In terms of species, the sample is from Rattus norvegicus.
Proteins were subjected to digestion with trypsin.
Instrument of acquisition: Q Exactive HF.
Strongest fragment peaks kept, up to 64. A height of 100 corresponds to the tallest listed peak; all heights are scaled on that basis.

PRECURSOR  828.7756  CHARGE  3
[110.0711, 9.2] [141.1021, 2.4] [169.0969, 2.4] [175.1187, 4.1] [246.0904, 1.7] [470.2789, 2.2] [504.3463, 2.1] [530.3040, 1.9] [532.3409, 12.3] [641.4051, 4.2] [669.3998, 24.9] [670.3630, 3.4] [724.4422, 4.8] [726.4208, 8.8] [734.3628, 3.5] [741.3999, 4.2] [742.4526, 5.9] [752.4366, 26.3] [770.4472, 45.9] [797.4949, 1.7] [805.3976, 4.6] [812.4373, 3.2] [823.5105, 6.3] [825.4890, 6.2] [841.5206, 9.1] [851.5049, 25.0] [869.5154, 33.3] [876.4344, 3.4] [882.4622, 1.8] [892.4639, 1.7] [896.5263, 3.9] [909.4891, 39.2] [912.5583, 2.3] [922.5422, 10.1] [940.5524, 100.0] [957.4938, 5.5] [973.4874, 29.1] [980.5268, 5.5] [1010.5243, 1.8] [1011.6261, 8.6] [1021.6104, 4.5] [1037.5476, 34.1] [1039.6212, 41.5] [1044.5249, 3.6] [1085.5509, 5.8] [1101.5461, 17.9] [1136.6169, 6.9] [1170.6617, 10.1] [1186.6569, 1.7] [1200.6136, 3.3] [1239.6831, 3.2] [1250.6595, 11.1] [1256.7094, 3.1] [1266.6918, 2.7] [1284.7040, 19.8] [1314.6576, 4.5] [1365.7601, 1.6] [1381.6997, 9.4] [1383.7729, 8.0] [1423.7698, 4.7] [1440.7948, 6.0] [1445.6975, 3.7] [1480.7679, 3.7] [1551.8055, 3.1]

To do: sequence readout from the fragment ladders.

The 3+ precursor ion, m/z 828.7756, has neutral mass 2483.305 Da.

Beginning at water plus a proton (19.018), read the y ions from the C-terminus:
y1 175.1187: +156.1009 = R
y(n) 530.3040: +355.1853 = a gap, not read here
y(n) 734.3628: +204.0588 = possibly G + M(+15.99)
y(n) 805.3976: +71.0348 = A
y(n) 876.4344: +71.0368 = A
y(n) 973.4874: +97.0530 = P
y(n) 1044.5249: +71.0375 = A
y(n) 1101.5461: +57.0212 = G
y(n) 1200.6136: +99.0675 = V
y(n) 1314.6576: +114.0440 = N
y(n) 1445.6975: +131.0399 = M
Interval from the last y ion to the full peptide (MH+): 1038.61 = a gap, not read here

From a start of one proton (1.007), the b ions read from the N-terminal end:
b(n) 532.3409: +531.3336 = possibly A + R, or L/I + N, or Q + V, after taking off the terminal +304.21
b(n) 669.3998: +137.0589 = H
b(n) 770.4472: +101.0474 = T
b(n) 869.5154: +99.0682 = V
b(n) 940.5524: +71.0370 = A
b(n) 1039.6212: +99.0688 = V
b(n) 1170.6617: +131.0405 = M
b(n) 1284.7040: +114.0423 = N
b(n) 1383.7729: +99.0689 = V
b(n) 1440.7948: +57.0219 = G

Result: [531.3336 Da]HTVAVMNVGAPAA[204.0588 Da][355.1853 Da]R, incomplete where a mass is shown.

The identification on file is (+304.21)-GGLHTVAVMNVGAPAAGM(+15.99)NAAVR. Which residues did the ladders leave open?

The gap of 531.3336 is (+304.21)-GGL, calculated 531.334.
The gap of 204.0588 is GM(+15.99), calculated 204.057.
The gap of 355.1853 is NAAV, calculated 355.186.
The whole peptide comes to 2483.306 Da, against 2483.305 measured.

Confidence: 99%
Identified fragments: 940.55: b7, 770.45: b5, 1039.62: b8, 909.49: y10-CH4SO, 1037.55: y12-CH4SO, 869.52: b6, 973.49: y10, 752.44: b5-H2O, 851.50: b6-H2O, 669.40: b4, 1284.70: b10, 1101.55: y12, 532.34: b3, 1250.66: y14-CH4SO, 1170.66: b9, 922.54: b7-H2O, 1381.70: y15-CH4SO, 110.07: H immonium, 841.52: a6, 1011.63: a8, 1383.77: b11, 1136.62: y13-CH4SO, 1440.79: b12, 742.45: a5, 980.53: y11-CH4SO, 1423.77: b12-NH3, 805.40: y8, 1021.61: b8-H2O, 1314.66: y14, 741.40: y8-CH4SO, 641.41: a4, 175.12: y1, 1445.70: y15, 1480.77: y16-CH4SO, 1044.52: y11, 734.36: y7, 670.36: y7-CH4SO, 876.43: y9, 1200.61: y13, 812.44: y9-CH4SO, 1256.71: a10, 1551.81: y17-CH4SO, 1266.69: b10-H2O, 169.10: AP internal, 141.10: AP-CO internal, 912.56: a7, 504.35: a3, 530.30: y5, 246.09: MN internal, 1365.76: b11-H2O